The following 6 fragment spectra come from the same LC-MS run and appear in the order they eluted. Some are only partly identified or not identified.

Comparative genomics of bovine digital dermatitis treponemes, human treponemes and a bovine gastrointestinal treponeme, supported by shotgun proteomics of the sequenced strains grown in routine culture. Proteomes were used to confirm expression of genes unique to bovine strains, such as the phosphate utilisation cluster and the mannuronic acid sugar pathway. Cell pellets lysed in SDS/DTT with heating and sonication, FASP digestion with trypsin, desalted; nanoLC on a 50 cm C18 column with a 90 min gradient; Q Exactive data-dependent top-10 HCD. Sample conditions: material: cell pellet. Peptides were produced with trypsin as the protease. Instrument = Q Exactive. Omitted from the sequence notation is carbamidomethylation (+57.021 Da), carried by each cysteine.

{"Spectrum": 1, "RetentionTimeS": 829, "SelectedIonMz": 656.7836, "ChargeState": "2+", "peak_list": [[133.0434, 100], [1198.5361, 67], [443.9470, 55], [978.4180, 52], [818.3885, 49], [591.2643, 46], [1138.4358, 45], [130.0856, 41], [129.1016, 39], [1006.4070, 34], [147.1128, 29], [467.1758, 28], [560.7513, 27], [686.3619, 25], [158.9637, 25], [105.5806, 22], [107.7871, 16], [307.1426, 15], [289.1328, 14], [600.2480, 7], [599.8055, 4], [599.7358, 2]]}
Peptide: RINASGSCCCK
Confidence: 90%
Other contenders: -
Calculated mass: 1311.5482 Da | Explained intensity: 57% | Cleavages seen: 4 of 10
What each peak is: 129.1016 (y1-H2O), 130.0856 (y1-NH3), 133.0434 (imm. C(cam)), 147.1128 (y1), 289.1328 (y2-H2O), 307.1426 (y2), 467.1758 (y3), 686.3619 (b7), 978.4180 (a9), 1006.4070 (b9), 1138.4358 (y10-H2O)

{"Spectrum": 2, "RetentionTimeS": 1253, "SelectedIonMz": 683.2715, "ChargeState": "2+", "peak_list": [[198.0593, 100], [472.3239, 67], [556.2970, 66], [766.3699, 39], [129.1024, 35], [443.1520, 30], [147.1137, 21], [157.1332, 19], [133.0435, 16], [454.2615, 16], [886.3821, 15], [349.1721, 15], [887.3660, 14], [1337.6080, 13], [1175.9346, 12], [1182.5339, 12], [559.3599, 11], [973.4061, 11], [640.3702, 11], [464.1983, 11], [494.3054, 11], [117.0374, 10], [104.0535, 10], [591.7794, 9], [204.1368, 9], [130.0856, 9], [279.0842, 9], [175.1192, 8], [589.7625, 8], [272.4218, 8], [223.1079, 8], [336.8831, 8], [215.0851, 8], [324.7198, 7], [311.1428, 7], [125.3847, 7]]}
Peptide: M[+15.9949]MNSATSYDSDK
Confidence: 60%
Other contenders: MM[+15.9949]NSATSYDSDK - 25%
The fragments leave the site open.
What each peak is for the first candidate: 104.0535 (imm. M), 129.1024 (y1-H2O), 130.0856 (y1-NH3), 147.1137 (y1), 215.0851 (b2-CH4SO), 279.0842 (b2), 349.1721 (y3), 464.1983 (y4), 886.3821 (y8), 973.4061 (y9)

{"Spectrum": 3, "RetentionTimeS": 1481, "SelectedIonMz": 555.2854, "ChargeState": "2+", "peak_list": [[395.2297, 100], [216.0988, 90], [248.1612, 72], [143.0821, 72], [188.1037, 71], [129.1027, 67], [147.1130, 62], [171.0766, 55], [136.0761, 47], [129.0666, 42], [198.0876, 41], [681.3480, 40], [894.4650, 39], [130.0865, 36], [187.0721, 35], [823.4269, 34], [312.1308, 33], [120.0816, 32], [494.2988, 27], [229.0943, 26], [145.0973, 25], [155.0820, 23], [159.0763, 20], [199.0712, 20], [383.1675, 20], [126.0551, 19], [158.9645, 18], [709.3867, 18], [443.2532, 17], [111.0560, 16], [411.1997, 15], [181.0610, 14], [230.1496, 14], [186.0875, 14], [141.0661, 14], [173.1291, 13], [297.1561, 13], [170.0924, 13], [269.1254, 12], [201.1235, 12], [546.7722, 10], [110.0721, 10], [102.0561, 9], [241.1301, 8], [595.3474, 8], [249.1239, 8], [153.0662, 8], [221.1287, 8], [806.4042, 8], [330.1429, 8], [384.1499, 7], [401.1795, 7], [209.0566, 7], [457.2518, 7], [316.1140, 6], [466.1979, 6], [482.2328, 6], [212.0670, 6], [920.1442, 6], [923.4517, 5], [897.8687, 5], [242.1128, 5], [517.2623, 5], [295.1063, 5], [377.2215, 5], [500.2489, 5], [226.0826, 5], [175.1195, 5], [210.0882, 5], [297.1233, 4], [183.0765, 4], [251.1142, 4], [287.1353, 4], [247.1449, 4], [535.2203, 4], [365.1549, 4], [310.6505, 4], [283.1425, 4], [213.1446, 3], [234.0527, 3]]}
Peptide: NTANNTVFTK
Confidence: 99%
Other contenders: -
Calculated mass: 1108.5513 Da | Explained intensity: 59% | Cleavages seen: 8 of 9
What each peak is: 120.0816 (imm. F), 129.1027 (y1-H2O), 130.0865 (y1-NH3), 147.1130 (y1), 173.1291 (TV-CO internal), 186.0875 (AN internal), 188.1037 (a2), 198.0876 (b2-H2O), 199.0712 (b2-NH3), 201.1235 (TV internal), 216.0988 (b2), 221.1287 (FT-CO internal), 229.0943 (NN internal), 230.1496 (y2-H2O), 247.1449 (VF internal), 248.1612 (y2), 249.1239 (FT internal), 269.1254 (b3-H2O), 287.1353 (b3), 312.1308 (NNT-H2O internal), 330.1429 (NNT internal), 377.2215 (y3-H2O), 383.1675 (b4-H2O), 384.1499 (b4-NH3), 395.2297 (y3), 401.1795 (b4), 494.2988 (y4), 546.7722 (p-NH3 2+), 595.3474 (y5), 709.3867 (y6), 806.4042 (y7-NH3), 823.4269 (y7), 894.4650 (y8)

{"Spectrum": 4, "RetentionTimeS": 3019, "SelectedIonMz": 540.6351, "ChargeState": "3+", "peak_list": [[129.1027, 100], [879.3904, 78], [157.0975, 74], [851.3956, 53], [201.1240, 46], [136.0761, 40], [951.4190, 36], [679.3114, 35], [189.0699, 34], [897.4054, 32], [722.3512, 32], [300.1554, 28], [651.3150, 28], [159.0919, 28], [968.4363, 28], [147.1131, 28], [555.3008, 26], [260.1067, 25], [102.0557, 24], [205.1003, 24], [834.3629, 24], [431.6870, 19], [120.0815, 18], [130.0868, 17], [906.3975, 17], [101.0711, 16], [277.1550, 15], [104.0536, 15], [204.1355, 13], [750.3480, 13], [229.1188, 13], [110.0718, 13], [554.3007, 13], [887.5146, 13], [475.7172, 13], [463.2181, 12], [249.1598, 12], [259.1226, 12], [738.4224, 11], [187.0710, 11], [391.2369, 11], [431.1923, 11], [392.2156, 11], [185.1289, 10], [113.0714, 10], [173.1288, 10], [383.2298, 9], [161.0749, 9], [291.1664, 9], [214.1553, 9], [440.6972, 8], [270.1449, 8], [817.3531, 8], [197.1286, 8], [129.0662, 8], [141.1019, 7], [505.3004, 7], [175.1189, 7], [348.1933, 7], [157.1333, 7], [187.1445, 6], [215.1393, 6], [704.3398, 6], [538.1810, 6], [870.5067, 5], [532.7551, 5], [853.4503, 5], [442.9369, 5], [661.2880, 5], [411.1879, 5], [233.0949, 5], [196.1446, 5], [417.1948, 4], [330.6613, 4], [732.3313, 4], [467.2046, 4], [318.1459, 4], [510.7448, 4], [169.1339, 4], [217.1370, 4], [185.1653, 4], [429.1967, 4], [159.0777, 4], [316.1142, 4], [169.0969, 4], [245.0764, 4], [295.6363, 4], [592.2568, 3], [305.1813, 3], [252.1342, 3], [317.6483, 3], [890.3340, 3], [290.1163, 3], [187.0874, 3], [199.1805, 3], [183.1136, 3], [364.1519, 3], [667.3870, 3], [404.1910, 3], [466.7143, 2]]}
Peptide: TMGMALKPATLLSTGK
Confidence: 90%
Other contenders: -
Calculated mass: 1618.8786 Da | Explained intensity: 17% | Cleavages seen: 8 of 15
What each peak is: 104.0536 (imm. M), 129.1027 (y1-H2O), 130.0868 (y1-NH3), 147.1131 (y1), 204.1355 (y2), 205.1003 (a2), 233.0949 (b2), 290.1163 (b3), 305.1813 (y3), 392.2156 (y4), 505.3004 (y5), 870.5067 (y9-NH3), 887.5146 (y9)
Probable second peptide in the scan: VEDALYLMK (2+), giving 229.1188 (b2), 391.2369 (y3), 554.3007 (y4), 667.3870 (y5), 738.4224 (y6), 853.4503 (y7)

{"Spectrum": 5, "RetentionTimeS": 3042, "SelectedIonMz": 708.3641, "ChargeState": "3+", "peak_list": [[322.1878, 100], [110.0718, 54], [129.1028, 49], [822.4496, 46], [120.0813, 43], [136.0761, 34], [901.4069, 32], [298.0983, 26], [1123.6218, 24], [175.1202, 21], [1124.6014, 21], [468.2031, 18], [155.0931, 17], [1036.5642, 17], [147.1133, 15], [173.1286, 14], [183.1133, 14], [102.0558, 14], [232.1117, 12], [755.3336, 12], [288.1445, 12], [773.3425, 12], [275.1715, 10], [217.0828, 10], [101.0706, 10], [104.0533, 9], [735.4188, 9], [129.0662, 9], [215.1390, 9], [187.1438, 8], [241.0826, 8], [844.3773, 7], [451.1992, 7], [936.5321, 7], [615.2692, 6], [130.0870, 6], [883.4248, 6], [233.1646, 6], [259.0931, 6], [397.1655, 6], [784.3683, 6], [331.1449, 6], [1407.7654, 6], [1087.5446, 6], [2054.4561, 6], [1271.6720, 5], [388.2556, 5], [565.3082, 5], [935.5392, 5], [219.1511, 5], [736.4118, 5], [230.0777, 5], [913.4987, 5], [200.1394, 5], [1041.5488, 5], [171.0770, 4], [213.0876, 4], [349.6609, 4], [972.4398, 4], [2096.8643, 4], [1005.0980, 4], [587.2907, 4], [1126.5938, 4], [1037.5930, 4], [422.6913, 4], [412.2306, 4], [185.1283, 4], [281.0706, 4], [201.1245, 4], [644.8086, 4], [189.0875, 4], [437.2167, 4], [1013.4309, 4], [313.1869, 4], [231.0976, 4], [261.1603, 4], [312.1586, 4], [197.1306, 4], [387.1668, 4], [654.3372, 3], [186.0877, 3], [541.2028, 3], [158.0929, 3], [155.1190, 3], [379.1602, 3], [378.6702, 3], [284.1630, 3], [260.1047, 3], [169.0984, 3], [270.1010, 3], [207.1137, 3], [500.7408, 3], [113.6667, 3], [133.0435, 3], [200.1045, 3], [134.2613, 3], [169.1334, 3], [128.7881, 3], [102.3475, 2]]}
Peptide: HCVAFTGAGVSTLSGIKDFR
Confidence: 99%
Other contenders: -
Calculated mass: 2122.0630 Da | Explained intensity: 61% | Cleavages seen: 17 of 19
What each peak is: 101.0706 (GA-CO internal), 110.0718 (imm. H), 120.0813 (imm. F), 129.0662 (GA internal), 133.0435 (imm. C(cam)), 158.0929 (y1-NH3), 171.0770 (ST-H2O internal), 173.1286 (LS-CO internal), 175.1202 (y1), 183.1133 (LS-H2O internal), 186.0877 (GAG internal), 187.1438 (TL-CO internal), 189.0875 (ST internal), 197.1306 (TL-H2O internal), 201.1245 (LS internal), 215.1390 (TL internal), 232.1117 (CV-CO internal), 260.1047 (CV internal), 270.1010 (a2), 298.0983 (b2), 322.1878 (y2), 331.1449 (CVA internal), 349.6609 (b6-H2O 2+), 379.1602 (b3-H2O), 387.1668 (b7 2+), 397.1655 (b3), 422.6913 (b8 2+), 437.2167 (y3), 451.1992 (b9 2+), 468.2031 (b4), 500.7408 (b10 2+), 565.3082 (y4), 615.2692 (b5), 735.4188 (y6), 755.3336 (b7-H2O), 773.3425 (b7), 822.4496 (y7), 844.3773 (b8), 901.4069 (b9), 913.4987 (y18 2+), 935.5392 (y8), 1036.5642 (y9), 1123.6218 (y10), 1407.7654 (y14)

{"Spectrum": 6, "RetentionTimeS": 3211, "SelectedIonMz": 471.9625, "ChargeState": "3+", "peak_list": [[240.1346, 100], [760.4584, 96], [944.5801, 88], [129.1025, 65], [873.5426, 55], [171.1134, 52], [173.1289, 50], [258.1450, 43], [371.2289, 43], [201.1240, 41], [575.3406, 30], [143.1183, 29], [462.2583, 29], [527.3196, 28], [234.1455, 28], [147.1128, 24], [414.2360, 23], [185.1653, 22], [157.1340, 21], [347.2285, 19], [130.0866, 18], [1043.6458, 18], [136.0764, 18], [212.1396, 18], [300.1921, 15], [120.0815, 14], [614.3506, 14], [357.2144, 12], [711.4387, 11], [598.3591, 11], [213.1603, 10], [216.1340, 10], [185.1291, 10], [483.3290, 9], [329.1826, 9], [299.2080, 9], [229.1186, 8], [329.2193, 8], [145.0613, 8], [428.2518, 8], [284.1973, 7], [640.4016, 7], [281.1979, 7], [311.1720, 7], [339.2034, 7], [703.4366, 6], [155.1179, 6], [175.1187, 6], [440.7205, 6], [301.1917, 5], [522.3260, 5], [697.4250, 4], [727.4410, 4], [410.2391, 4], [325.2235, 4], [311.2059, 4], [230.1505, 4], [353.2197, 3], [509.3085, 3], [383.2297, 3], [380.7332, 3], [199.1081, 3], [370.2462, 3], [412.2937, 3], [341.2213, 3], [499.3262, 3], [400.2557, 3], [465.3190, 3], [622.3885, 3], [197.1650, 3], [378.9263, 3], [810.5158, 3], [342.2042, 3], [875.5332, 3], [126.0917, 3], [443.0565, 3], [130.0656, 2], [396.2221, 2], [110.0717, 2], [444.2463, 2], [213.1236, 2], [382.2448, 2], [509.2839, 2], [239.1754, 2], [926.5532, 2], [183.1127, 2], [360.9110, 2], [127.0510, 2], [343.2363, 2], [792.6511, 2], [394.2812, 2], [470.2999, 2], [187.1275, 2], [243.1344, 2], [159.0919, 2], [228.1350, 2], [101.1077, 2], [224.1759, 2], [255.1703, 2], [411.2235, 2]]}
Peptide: LGSLVAIGKLDLSK
Confidence: 99%
Other contenders: -
Calculated mass: 1412.8603 Da | Explained intensity: 80% | Cleavages seen: 12 of 13
What each peak is: 101.1077 (imm. K), 127.0510 (GS-H2O internal), 129.1025 (y1-H2O), 130.0866 (y1-NH3), 143.1183 (a2), 145.0613 (GS internal), 147.1128 (y1), 157.1340 (AI-CO internal), 171.1134 (b2), 173.1289 (SL-CO internal), 183.1127 (SL-H2O internal), 185.1291 (AI internal), 185.1653 (LV-CO internal), 201.1240 (SL internal), 213.1603 (LV internal), 216.1340 (y2-H2O), 229.1186 (LD internal), 230.1505 (a3), 234.1455 (y2), 240.1346 (b3-H2O), 258.1450 (b3), 284.1973 (LVA internal), 299.2080 (IGK internal), 300.1921 (SLV internal), 329.2193 (y3-H2O), 341.2213 (VAIG internal), 342.2042 (LDL internal), 343.2363 (a4), 347.2285 (y3), 353.2197 (b4-H2O), 357.2144 (KLD internal), 370.2462 (AIGK internal), 371.2289 (b4), 380.7332 (y7 2+), 412.2937 (IGKL internal), 414.2360 (GKLD internal), 444.2463 (y4-H2O), 462.2583 (y4), 470.2999 (b5), 522.3260 (y10 2+), 575.3406 (y5), 622.3885 (y12 2+), 703.4366 (y6), 711.4387 (b8), 760.4584 (y7), 873.5426 (y8), 944.5801 (y9), 1043.6458 (y10)